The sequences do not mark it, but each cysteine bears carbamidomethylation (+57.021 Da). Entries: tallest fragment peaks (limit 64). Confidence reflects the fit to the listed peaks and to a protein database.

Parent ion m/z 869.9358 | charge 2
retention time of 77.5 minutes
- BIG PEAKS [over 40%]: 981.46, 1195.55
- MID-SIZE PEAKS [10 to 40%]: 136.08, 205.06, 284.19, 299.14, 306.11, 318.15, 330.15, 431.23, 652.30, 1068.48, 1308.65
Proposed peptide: LLGM[+15.9949]IDVESLNNNYK
ID confidence: 0.90
Modified residues: oxidation on M4
Chemical formula: C75H123N19O26S
Precursor error: -2.1 ppm
Intensity explained: 65%
Bonds covered: 5 of 14
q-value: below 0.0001
From protein: Quaternary amine transport ATP-binding protein (IGS65_007385, A0AAX1K1G4)
Precursor neutral mass: 1737.857 Da
Order not fixed by the main ion series: L1-G3, D6-V7, E8-L10, N11-K15
Assignments: y5 652.30 | y8 981.46 | y10 1195.55 | b3 284.19 | b4 431.23 | int. GM[+15.9949] 205.06 | imm Y 136.08

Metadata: Source organism: Streptococcus mutans serotype C. Sample conditions: material: cytoplasmic membrane; medium: Terleckyj defined medium; genotype: sfp deletion. Protein cleavage by trypsin. The mass spectrometer was Q Exactive HF.